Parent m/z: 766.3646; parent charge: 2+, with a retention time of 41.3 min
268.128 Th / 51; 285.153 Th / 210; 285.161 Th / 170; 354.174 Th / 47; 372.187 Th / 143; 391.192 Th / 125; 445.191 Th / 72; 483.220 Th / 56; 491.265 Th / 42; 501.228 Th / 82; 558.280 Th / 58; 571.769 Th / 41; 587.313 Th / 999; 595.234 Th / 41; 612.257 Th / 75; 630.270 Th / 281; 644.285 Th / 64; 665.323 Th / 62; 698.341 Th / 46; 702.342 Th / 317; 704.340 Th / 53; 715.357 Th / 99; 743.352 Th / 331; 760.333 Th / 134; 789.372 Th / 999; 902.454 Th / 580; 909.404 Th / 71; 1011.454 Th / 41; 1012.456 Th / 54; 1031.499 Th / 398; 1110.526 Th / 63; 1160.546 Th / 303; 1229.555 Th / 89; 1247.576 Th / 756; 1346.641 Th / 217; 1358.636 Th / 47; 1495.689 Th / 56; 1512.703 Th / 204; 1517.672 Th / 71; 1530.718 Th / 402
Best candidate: NAVSEEISDPVSER (very strong)
Mods: none | Calculated mass: 1530.7162 Da | Precursor error: -1.0 ppm | Cleavages seen: 9 of 13 | Neutral mass: 1530.715 Da
Peak assignments: 587.313 (y5) | 789.372 (y7) | 1247.576 (y11) | 902.454 (y8) | 1031.499 (y9) | 743.352 (b7) | 702.342 (y6) | 1160.546 (y10) | 630.270 (b6) | 1346.641 (y12) | 285.153 (b3) | 372.187 (b4) | 391.192 (y3) | 715.357 (a7) | 1229.555 (y11-H2O) | 501.228 (b5) | 612.257 (b6-H2O) | 445.191 (internal VSEE) | 483.220 (b5-H2O) | 268.128 (b3-NH3) | 354.174 (b4-H2O) | 571.769 (y10-H2O^2+)

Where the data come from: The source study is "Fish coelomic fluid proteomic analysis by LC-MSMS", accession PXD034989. For digestion, trypsin was used. The instrument in this experiment was timsTOF Pro.